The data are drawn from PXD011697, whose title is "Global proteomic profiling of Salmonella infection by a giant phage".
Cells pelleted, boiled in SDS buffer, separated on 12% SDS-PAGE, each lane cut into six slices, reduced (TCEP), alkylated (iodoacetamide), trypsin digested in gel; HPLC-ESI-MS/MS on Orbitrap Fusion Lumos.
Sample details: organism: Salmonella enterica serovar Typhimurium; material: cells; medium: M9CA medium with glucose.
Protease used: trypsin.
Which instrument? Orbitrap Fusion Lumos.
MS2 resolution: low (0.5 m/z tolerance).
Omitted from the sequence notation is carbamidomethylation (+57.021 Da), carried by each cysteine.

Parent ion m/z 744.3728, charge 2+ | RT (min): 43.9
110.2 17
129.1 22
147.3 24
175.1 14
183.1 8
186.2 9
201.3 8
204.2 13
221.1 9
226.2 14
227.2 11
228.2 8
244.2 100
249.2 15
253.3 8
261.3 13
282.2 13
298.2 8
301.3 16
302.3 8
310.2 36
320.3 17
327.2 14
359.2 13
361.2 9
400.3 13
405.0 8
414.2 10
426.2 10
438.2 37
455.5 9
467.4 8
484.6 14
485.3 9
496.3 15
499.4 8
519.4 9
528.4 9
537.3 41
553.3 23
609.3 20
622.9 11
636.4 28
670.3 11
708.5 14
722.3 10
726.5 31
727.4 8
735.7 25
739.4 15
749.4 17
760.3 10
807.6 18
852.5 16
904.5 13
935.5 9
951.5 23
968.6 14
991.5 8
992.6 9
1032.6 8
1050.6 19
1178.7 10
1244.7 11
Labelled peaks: 147.3 is y1, 244.2 is y2, 359.2 is y3, 496.3 is y4, 553.3 is y5, 739.4 is y6, 852.5 is y7, 951.5 is y8, 1050.6 is y9, 438.2 is b4, 537.3 is b5, 636.4 is b6, 749.4 is b7, 935.5 is b8, 992.6 is b9, 1244.7 is b11, 622.9 is b11^2+, 129.1 is y1-18, 226.2 is y2-18, 1032.6 is y9-18, 735.7 is parent-18^2+, 110.2 is imm H
Candidate: NGHEVVLWGHDPK
Probability correct: 0.98
Molecular formula: C67H98N20O19
Error: -0.4 ppm
Matched intensity: 49%
Order not shown by the fragments: N1-E4